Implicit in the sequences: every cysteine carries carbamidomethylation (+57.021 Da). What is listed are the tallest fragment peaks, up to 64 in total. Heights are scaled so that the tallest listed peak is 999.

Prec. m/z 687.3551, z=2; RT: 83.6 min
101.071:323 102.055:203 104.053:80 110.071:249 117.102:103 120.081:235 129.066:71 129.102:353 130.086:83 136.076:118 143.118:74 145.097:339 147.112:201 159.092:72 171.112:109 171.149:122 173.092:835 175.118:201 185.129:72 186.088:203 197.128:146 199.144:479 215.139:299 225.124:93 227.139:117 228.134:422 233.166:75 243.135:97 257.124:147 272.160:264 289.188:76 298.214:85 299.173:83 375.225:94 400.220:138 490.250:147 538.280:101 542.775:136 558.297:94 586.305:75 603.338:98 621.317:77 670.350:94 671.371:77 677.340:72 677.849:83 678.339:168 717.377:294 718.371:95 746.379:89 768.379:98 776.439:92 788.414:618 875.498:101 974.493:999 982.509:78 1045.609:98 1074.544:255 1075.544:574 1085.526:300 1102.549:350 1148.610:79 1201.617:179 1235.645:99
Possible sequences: {"TAVQWANLDVEK": "confident, 99%"}
Mods: none | Molecular formula: C61H96N16O20 | Precursor error: -2.2 ppm | Backbone bonds with an ion: 9 of 11 | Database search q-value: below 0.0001 | Neutral mass: 1372.696 Da
Peaks accounted for: y1 = 147.11, y3 = 375.23, y4 = 490.25, y5 = 603.34, y6 = 717.38, y7 = 788.41, y8 = 974.49, y9 = 1102.55, y10 = 1201.62, b2 = 173.09, b3 = 272.16, b4 = 400.22, b5 = 586.31, y1-H2O = 129.10, y1-NH3 = 130.09, y9-NH3 = 1085.53, y9-H2O(2+) = 542.78, a2 = 145.10, AV-CO internal = 143.12, AV internal = 171.11, AN internal = 186.09, VQ internal = 228.13, AVQ internal = 299.17, imm(Q) = 101.07, imm(E) = 102.06, imm(W) = 159.09

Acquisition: Peptides were produced with trypsin as the protease. Instrument: Orbitrap Exploris 480 (fragmentation by HCD).